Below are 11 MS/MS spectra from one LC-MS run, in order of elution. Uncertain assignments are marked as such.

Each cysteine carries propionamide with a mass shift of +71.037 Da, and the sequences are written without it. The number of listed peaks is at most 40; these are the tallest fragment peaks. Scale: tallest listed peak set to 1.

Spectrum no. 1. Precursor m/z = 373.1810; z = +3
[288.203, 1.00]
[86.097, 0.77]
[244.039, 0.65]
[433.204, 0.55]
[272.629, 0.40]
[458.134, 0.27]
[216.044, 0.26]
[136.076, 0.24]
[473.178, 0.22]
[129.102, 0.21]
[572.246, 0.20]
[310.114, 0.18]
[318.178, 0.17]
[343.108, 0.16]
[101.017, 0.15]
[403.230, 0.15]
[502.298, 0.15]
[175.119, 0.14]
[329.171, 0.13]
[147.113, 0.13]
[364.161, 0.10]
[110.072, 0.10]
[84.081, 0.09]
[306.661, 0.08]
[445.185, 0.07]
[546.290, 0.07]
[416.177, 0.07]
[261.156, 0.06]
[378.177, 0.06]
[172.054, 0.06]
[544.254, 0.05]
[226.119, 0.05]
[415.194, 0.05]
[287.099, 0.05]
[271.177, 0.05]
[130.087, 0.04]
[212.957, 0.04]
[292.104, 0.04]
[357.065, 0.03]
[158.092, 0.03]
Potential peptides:
- GDHYVLN[Deamidated]GNK (prob. 0.99)
Matched peaks: 147.11 y1, 261.16 y2, 318.18 y3, 433.20 y4, 546.29 y5, 310.11 b3, 473.18 b4, 572.25 b5, 129.10 y1-H2O, 130.09 y1-NH3, 415.19 y4-H2O, 416.18 y4-NH3, 292.10 b3-H2O, 445.19 a4, 544.25 a5, 287.10 int. N[Deamidated]GN, 84.08 imm(K-NH3), 86.10 imm(L/I), 110.07 imm(H), 136.08 imm(Y)

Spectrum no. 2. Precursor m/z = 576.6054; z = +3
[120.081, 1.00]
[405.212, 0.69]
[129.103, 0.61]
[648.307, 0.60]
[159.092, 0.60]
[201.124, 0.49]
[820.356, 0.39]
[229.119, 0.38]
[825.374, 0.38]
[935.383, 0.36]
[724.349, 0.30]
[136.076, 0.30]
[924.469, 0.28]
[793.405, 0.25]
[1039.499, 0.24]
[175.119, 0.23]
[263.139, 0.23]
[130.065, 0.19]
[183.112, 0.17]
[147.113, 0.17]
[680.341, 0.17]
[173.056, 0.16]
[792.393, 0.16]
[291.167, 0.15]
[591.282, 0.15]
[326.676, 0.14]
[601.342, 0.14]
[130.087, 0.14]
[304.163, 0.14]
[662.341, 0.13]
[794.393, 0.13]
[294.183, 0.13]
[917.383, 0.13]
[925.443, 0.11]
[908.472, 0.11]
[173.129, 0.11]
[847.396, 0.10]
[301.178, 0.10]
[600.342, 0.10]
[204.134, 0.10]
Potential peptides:
- FKEQFLDGDGWTER (prob. 0.99)
Matched peaks: 175.12 y1, 304.16 y2, 591.28 y4, 648.31 y5, 820.36 y7, 935.38 y8, 405.21 b3, 680.34 b5, 917.38 y8-H2O, 173.06 int. DG, 201.12 int. LD-CO, 229.12 int. LD, 120.08 imm(F), 159.09 imm(W)

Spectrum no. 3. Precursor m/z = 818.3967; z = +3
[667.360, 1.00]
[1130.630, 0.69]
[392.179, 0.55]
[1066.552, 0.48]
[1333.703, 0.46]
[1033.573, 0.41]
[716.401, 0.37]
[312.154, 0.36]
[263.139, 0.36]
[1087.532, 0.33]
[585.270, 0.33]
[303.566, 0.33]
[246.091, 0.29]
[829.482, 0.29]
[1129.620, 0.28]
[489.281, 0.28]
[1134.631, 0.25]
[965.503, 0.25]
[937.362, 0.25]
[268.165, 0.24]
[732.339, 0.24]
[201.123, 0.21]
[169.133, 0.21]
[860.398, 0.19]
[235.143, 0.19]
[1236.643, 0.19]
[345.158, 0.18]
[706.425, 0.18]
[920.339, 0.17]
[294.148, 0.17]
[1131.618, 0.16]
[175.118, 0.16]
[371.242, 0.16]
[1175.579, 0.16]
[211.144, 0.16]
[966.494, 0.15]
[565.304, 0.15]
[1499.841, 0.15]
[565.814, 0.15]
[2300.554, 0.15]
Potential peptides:
- MNVQGDYEPVDATGFININSLR (prob. 0.90)
Matched peaks: 175.12 y1, 489.28 y4, 716.40 y6, 829.48 y7, 1033.57 y9, 1134.63 y10, 246.09 b2, 345.16 b3, 937.36 b8, 920.34 b8-NH3, 312.15 int. PVD

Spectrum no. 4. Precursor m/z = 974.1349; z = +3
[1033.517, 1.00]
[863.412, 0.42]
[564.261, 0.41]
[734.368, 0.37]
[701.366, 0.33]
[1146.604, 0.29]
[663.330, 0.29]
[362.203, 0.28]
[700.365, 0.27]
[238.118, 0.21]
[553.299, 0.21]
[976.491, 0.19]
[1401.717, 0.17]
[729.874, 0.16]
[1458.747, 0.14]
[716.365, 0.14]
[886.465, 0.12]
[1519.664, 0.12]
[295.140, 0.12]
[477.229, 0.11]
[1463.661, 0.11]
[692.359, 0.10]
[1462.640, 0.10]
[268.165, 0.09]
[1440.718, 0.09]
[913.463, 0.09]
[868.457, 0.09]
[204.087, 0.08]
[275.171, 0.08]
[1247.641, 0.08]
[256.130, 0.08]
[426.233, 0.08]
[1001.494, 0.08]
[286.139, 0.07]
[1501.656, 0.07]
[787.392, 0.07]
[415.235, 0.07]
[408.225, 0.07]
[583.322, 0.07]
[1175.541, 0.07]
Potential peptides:
- VGEPGLFSVDCSEAGPGTLGLEAVSDSGAK (prob. 0.75)
Matched peaks: 275.17 y3, 362.20 y4, 477.23 y5, 564.26 y6, 663.33 y7, 734.37 y8, 863.41 y9, 976.49 y10, 1033.52 y11, 1146.60 y12, 1247.64 y13, 1401.72 y15, 701.37 y15++, 1458.75 y16, 729.87 y16++, 286.14 b3, 553.30 b6, 700.37 b7, 787.39 b8, 886.47 b9, 1001.49 b10, 1175.54 b11, 1462.64 b14, 1519.66 b15, 716.37 y8-H2O, 692.36 y15-H2O++, 1440.72 y16-H2O, 868.46 b9-H2O, 1501.66 b15-H2O, 238.12 int. PGT-H2O, 256.13 int. PGT, 268.17 int. PGL, 415.24 int. PGLF, 426.23 int. PGTLG

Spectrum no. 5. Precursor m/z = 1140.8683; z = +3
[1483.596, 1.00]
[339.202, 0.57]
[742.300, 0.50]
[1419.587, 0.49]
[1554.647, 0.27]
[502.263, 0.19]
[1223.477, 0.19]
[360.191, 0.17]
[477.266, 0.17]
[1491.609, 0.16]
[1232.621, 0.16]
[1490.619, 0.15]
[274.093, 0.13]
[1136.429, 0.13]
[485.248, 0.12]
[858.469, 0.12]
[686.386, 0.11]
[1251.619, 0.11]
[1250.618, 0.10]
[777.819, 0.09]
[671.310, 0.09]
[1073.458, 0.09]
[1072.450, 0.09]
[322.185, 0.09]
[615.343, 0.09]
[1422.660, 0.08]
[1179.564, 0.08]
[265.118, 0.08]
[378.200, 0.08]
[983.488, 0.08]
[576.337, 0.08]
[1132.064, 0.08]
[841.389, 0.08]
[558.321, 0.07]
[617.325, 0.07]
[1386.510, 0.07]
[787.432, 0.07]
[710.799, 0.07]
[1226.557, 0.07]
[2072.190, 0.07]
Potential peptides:
- YTIVVSATASDAAPLQYLAPYSGCSM[Oxidation]GEYFR at M+2 (prob. 0.70)
- YTIVVSATASDAAPLQ[Deamidated]YLAPYSGCSM[Oxidation]GEYFR at M+1 (prob. 0.15)
The 1 Da shift has two readings: isotope or deamidation.
Matched peaks (first sequence): 322.19 y2, 485.25 y3, 671.31 y5, 1223.48 y10, 1483.60 y12, 742.30 y12++, 777.82 y13++, 265.12 b2, 378.20 b3, 477.27 b4, 576.34 b5, 1250.62 b13, 1072.45 y9-CH4SO, 1419.59 y12-CH4SO, 360.19 b3-H2O, 558.32 b5-H2O, 1232.62 b13-H2O, 339.20 int. PLQ, 502.26 int. PLQY, 615.34 int. PLQYL, 686.39 int. PLQYLA, 1073.46 y9-CH4SO iso1, 1251.62 b13 iso1

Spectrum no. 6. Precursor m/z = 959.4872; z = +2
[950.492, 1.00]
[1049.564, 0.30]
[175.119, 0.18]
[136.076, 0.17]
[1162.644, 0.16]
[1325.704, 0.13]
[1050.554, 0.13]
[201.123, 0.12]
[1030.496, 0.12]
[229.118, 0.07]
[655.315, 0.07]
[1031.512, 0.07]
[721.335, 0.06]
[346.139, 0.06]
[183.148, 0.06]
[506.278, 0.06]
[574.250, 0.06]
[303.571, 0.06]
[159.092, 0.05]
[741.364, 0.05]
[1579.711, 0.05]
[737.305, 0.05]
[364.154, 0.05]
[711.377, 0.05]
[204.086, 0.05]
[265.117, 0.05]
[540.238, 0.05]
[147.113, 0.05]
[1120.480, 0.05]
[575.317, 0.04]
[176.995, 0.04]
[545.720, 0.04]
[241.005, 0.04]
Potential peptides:
- EVFDTYLVPISISYDR at M+1 (prob. 0.90)
Matched peaks: 175.12 y1, 540.24 y4, 950.49 y8, 1049.56 y9, 1162.64 y10, 1325.70 y11, 229.12 b2, 574.25 b5-H2O, 737.31 b6-H2O, 201.12 a2, 265.12 int. TY, 136.08 imm(Y)

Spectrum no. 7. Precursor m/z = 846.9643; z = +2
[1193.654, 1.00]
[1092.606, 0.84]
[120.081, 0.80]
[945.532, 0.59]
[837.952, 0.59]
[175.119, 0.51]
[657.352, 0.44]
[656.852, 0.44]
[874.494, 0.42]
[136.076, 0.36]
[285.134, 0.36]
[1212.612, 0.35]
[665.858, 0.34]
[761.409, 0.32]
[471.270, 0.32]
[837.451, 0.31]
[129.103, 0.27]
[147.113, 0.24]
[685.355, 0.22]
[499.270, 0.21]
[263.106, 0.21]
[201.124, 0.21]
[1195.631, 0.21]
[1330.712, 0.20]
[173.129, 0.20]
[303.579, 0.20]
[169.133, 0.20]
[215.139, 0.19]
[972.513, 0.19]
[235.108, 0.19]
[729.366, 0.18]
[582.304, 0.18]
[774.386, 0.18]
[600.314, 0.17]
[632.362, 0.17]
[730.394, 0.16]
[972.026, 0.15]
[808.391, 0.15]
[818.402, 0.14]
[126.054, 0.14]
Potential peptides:
- LTFHTFALEAATTLR at M+1 (prob. 0.99)
Matched peaks: 175.12 y1, 761.41 y7, 874.49 y8, 945.53 y9, 1092.61 y10, 1193.65 y11, 1330.71 y12, 665.86 y12++, 215.14 b2, 499.27 b4, 600.31 b5, 656.85 y12-H2O++, 657.35 y12-NH3++, 730.39 y13-H2O++, 582.30 b5-H2O, 729.37 b6-H2O, 471.27 a4, 837.45 prec-H2O++, 837.95 prec-NH3++, 285.13 int. FH, 120.08 imm(F)

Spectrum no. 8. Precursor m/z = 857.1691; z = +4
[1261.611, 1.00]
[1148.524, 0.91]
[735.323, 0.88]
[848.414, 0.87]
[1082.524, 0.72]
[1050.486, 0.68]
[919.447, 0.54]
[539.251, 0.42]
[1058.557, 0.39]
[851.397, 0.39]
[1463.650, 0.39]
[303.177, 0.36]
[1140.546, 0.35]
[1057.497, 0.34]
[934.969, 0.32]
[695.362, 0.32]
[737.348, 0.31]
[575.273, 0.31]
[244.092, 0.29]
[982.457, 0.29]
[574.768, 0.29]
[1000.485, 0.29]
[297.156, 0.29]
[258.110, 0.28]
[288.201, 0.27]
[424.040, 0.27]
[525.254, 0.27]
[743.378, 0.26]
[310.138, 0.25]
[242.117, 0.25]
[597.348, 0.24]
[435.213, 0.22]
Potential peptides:
- AAAHPGLESADGALPGSLLEQGSMIMALSDTEQR at M+2 (prob. 0.55)
Matched peaks: 303.18 y2, 735.32 y6, 848.41 y7, 919.45 y8, 1050.49 y9, 539.25 b12++, 1148.52 b13, 574.77 b13++, 1261.61 b14, 244.09 int. ADG, 258.11 int. EQ, 575.27 b13++ iso1

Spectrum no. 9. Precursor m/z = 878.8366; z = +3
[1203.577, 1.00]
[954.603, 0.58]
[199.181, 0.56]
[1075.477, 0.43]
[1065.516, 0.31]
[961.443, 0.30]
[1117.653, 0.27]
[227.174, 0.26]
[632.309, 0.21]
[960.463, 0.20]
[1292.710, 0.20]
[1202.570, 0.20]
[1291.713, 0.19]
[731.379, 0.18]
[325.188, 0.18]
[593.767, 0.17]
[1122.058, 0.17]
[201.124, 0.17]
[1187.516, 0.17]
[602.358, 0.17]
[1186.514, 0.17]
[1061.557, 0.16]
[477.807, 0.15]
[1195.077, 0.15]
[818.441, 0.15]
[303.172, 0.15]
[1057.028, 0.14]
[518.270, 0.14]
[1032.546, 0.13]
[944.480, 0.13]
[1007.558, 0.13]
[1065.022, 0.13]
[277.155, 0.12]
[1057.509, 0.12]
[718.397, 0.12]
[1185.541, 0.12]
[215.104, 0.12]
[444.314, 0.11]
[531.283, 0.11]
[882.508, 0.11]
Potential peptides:
- IAYPLGLATLGATVCYPVQSVIIAK at M+2 (prob. 0.60)
Matched peaks: 444.31 y4, 954.60 y9, 477.81 y9++, 1117.65 y10, 1291.71 y11, 201.12 y2-NH3, 882.51 b9-H2O, 1292.71 y11 iso1

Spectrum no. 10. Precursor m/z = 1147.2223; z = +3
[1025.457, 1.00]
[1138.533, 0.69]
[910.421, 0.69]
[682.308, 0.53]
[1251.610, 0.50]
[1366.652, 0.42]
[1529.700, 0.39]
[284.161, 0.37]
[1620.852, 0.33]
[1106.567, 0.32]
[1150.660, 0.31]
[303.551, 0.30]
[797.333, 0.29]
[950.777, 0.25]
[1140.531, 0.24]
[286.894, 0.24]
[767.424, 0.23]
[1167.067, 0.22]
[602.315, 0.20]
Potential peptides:
- AADPVSPLLHELTFQAM[Oxidation]AYDLLDIDQDTYR at M+2 (prob. 0.75)
- AADPVSPLLHELTFQ[Deamidated]AM[Oxidation]AYDLLDIDQDTYR at M+1 (prob. 0.10)
The 1 Da shift has two readings: isotope or deamidation.
Matched peaks (first sequence): 682.31 y5, 797.33 y6, 910.42 y7, 1025.46 y8, 1138.53 y9, 1251.61 y10, 1366.65 y11, 1529.70 y12, 1140.53 prec-H2O+++, 284.16 int. PVS

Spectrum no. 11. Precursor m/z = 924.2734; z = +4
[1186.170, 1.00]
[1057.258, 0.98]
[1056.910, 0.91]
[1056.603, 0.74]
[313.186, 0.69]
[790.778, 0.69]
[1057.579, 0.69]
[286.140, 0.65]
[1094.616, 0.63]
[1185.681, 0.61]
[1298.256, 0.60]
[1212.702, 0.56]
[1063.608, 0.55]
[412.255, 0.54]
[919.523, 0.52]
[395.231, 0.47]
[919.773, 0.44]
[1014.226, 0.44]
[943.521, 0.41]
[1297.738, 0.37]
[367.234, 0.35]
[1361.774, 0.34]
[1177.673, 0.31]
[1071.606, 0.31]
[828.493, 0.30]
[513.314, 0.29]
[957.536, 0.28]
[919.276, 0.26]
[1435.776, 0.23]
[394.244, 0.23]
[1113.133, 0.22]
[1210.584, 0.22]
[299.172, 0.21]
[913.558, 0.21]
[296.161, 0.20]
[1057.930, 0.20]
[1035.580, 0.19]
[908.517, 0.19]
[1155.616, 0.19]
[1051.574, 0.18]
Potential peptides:
- QLAVLGAGLM[Oxidation]GAGIAQVSVDKGLQTILKDTTLPALGR at M+2 (prob. 0.85)
Matched peaks: 513.31 y5, 828.49 y8, 943.52 y9, 1071.61 y10, 1063.61 y20++, 1113.13 y21++, 1212.70 y23++, 1297.74 y25++, 1361.77 y27++, 313.19 b3, 412.26 b4, 1155.62 b13, 296.16 b3-NH3, 394.24 b4-H2O, 395.23 b4-NH3, 919.28 prec-H2O++++, 919.52 prec-NH3++++, 299.17 int. AQV, 919.77 prec-NH3++++ iso1

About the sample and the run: Species sampled: Bos taurus. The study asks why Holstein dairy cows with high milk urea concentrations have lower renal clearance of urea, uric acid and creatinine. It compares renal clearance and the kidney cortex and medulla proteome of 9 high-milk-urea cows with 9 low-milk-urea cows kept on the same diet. The sample: strain: German Holstein; material: kidney cortex and medulla; medium: total mixed ration, 15% crude protein. Proteins were digested with trypsin. MS used: Q Exactive HF.